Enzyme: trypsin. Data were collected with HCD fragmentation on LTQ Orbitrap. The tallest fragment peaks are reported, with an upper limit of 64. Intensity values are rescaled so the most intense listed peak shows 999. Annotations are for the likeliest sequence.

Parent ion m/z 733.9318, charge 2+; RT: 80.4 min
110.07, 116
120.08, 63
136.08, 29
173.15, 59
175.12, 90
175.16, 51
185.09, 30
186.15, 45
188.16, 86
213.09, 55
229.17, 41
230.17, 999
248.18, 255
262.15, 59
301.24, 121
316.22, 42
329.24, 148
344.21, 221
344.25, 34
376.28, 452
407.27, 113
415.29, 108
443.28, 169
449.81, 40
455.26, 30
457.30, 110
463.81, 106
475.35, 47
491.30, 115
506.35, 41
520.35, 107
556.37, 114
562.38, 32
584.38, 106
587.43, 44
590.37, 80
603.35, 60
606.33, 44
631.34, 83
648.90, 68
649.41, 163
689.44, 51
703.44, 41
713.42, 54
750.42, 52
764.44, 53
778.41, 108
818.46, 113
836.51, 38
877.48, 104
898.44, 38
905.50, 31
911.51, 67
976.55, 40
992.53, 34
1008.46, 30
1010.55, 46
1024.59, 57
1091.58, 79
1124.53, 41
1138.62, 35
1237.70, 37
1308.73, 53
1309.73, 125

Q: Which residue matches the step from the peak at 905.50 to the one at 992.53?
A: Taking the difference yields 87.03, in agreement with serine (S), residue mass 87.03.

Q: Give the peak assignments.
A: 120.08 imm. F, 230.17 whole tag, 316.22 a_1, 344.21 b_1, 376.28 y_1, 415.29 a_2, 443.28 b_2, 475.35 y_2, 556.37 b_3, 562.38 y_3, 649.41 y_4, 703.44 b_4, 764.44 y_5, 818.46 b_5, 905.50 b_6, 911.51 y_6, 992.53 b_7, 1024.59 y_7

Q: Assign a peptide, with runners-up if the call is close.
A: [TMT6plex]-NVLFDSSVK[TMT6plex]
Chance of being right: 90%

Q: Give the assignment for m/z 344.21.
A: m/z 344.21 corresponds to b_1, i.e. the first residue (N), charge 1+.

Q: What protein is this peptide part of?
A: Folliculin-interacting protein 1 (FNIP1, Q8TF40), residues 56 to 64.

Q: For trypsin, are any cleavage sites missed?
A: None.